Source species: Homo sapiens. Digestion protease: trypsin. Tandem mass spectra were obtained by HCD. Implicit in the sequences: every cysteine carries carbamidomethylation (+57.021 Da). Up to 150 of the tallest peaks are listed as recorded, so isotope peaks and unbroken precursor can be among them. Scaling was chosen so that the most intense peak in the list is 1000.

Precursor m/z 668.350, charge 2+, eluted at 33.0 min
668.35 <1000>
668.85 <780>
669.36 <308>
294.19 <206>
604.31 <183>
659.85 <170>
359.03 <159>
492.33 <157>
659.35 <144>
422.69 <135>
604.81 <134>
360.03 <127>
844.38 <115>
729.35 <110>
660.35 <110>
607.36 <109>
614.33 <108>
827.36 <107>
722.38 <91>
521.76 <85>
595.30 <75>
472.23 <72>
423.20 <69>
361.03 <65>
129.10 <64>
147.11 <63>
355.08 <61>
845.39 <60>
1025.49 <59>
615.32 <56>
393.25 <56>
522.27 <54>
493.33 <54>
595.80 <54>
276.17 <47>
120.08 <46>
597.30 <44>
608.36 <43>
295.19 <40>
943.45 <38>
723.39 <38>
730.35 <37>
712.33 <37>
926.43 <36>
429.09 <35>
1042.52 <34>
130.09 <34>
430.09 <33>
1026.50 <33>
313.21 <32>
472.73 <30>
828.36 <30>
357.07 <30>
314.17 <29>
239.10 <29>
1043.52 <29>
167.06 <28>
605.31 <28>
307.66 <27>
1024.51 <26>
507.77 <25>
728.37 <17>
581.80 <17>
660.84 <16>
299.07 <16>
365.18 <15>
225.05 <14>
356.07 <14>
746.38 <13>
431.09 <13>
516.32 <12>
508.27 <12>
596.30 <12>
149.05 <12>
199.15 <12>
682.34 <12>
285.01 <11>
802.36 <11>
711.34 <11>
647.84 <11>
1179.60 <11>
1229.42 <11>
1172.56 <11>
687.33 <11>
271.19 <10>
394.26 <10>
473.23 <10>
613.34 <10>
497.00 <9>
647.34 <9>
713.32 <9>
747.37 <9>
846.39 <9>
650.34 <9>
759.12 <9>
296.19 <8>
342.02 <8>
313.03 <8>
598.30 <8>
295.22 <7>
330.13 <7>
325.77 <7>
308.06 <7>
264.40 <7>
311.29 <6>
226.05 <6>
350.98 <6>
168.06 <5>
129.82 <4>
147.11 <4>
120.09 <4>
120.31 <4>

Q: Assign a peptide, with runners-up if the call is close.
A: RRWDDDVVFK
Confidence: almost certain, 99%
Runners-up: nothing close

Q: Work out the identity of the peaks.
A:
147.11 y1 +K
294.19 y2 +F
393.25 y3 +V
492.33 y4 +V
607.36 y5 +D
722.38 y6 +D
1179.60 y9 +RWD
313.21 b2 +RR
614.33 b4 +WD
729.35 b5 +D
365.18 b5++
844.38 b6 +D
422.69 b6++
943.45 b7 +V
472.23 b7++
1042.52 b8 +V
521.76 b8++
595.30 b9++ +F
129.10 y1-H2O
130.09 y1-NH3
276.17 y2-H2O
597.30 b4-NH3
711.34 b5-H2O
712.33 b5-NH3
827.36 b6-NH3
926.43 b7-NH3
1024.51 b8-H2O
1025.49 b8-NH3
1172.56 b9-NH3
659.35 p-H2O++
659.85 p-NH3++
668.35 p++
199.15 int. VV
314.17 int. DVV
120.08 imm F
295.19 y2 isotope
296.19 y2 2nd isotope
394.26 y3 isotope
423.20 b6++ isotope
472.73 b7++ isotope
473.23 b7++ 2nd isotope
493.33 y4 isotope
522.27 b8++ isotope
598.30 b4-NH3 isotope
608.36 y5 isotope
615.32 b4 isotope
660.35 p-NH3++ isotope
668.85 p++ isotope
669.36 p++ 2nd isotope
723.39 y6 isotope
730.35 b5 isotope
828.36 b6-NH3 isotope
845.39 b6 isotope
846.39 b6 2nd isotope
1026.50 b8-NH3 isotope
1043.52 b8 isotope